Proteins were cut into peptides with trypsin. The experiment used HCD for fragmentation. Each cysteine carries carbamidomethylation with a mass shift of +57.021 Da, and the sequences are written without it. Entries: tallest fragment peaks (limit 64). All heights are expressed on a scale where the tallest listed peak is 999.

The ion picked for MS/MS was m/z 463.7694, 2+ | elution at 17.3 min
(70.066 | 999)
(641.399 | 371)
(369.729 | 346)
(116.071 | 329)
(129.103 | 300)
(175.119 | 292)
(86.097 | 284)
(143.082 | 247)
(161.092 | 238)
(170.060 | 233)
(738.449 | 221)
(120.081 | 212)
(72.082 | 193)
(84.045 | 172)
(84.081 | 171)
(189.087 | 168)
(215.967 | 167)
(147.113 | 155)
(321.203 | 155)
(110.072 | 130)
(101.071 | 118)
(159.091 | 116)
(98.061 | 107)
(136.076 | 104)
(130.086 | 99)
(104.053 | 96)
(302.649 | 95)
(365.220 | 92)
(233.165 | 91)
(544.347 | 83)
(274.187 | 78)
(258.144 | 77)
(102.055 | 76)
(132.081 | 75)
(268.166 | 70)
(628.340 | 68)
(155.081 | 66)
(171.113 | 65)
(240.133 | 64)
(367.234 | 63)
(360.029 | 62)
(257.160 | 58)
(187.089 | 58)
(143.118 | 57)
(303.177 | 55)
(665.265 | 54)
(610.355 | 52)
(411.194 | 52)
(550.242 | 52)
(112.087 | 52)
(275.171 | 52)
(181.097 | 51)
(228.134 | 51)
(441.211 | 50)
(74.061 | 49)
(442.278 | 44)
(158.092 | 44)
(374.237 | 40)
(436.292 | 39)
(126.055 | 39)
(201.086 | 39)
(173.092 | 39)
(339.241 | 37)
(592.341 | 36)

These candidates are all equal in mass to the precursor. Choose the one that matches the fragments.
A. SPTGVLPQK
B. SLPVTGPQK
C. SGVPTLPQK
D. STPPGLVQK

Option D.

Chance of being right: 99%
Peak assignments:
y1+	147.113
y2+	275.171
y3+	374.237
y5+	544.347
y6+	641.399
y6++	321.203
y7+	738.449
y7++	369.729
b2+	189.087
y1-H2O+	129.103
y1-NH3+	130.086
y2-H2O+	257.160
a2+	161.092
a3+	258.144
internal GL-CO	143.118
internal PG	155.081
internal GL	171.113
internal VQ	228.134
internal PGL	268.166
internal PPGL	365.220
internal PGLV	367.234
Imm-P	70.066
Imm-V	72.082
Imm-T	74.061
Imm-Q-NH3	84.045
Imm-K-NH3	84.081
Imm-L/I	86.097
Imm-Q	101.071